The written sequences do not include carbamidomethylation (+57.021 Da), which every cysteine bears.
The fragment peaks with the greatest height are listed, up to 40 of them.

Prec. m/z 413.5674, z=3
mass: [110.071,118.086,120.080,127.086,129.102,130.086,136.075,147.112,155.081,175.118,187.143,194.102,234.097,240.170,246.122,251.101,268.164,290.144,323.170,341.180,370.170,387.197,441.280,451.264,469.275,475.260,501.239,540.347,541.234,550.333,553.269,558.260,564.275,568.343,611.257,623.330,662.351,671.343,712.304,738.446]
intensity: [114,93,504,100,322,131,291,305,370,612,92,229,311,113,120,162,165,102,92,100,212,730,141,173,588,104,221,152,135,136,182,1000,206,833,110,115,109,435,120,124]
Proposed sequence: KGPSVVLGNPDR, very strong
Explained intensity: 63% | Bonds covered: 7 of 11 | Observed mass: 1237.680 Da
Matched peaks:
ion	m/z
y1	175.118
y2	290.144
y3	387.197
y3^2+	194.102
y4	501.239
y5	558.260
y6	671.343
b5	469.275
b6	568.343
b8	738.446
y3-NH3	370.170
y5-NH3	541.234
b5-H2O	451.264
b6-H2O	550.333
a5	441.280
a6	540.347
int(GP-CO)	127.086
int(GP)	155.081
int(GPSV)	341.180

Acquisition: In terms of species, the sample is from Actinia fragacea. Conditions of this sample: extract: SDT buffer protein extract, trypsin digest. The proteins underwent trypsin digestion. Analysis was carried out on Q Exactive HF.